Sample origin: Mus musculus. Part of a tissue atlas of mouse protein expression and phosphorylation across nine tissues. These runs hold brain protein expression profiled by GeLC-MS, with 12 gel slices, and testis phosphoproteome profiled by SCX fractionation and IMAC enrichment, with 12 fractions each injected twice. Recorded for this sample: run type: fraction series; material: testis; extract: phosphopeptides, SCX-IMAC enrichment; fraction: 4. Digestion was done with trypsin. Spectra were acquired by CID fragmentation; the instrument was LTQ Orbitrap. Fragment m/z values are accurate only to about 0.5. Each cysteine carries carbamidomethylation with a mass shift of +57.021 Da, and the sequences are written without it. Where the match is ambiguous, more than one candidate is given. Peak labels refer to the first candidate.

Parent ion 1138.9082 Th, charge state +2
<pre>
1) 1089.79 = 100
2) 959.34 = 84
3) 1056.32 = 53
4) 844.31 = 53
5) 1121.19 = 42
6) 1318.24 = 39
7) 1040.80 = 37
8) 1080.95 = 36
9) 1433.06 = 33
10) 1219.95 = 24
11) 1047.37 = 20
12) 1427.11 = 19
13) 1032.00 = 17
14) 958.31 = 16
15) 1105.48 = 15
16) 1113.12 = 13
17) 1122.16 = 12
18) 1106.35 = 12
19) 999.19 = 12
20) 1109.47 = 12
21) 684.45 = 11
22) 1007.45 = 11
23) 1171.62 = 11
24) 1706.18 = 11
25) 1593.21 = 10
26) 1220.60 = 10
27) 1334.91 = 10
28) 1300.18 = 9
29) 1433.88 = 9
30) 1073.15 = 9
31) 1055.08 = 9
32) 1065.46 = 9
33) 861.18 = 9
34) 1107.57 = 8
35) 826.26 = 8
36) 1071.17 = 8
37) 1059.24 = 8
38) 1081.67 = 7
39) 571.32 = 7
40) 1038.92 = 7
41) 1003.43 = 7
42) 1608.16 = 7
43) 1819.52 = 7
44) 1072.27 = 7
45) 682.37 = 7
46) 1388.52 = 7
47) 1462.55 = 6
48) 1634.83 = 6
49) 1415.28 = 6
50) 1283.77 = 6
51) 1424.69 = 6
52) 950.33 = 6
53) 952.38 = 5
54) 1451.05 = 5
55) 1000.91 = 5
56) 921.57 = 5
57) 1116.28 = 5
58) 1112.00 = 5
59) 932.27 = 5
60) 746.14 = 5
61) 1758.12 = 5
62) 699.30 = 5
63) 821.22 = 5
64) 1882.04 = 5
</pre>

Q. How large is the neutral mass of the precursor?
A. Multiplying (m/z − 1.00728) by 2 gives a neutral mass of 2275.802 Da.

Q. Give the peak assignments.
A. y10 (1318.24); y11 (1433.06); y12 (1593.21); y13 (1706.18); y14 (1819.52); b6 (571.32); b7 (684.45); b8 (844.31); b9 (959.34); b10 (1056.32); b11 (1171.62); b17 2+ (999.19); y6-H3PO4 (746.14); y7-H3PO4 (861.18); y10-H2O (1300.18); y11-H2O (1415.28); b8-H2O (826.26); b17-H3PO4 2+ (950.33); b18-H3PO4 2+ (1007.45); p-H3PO4 2+ (1089.79); y11 13C (1433.88)

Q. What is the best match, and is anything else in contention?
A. KGGTNLLCDPDFDS[+79.9663]S[+79.9663]DDNF
Confidence in the match: 0.99

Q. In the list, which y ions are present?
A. y10, y11, y12, y13 and y14.

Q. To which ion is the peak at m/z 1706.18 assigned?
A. The peak at m/z 1706.18 is the ion y13, which here means the last 13 residues (LCDPDFDSSDDNF), charge 1+.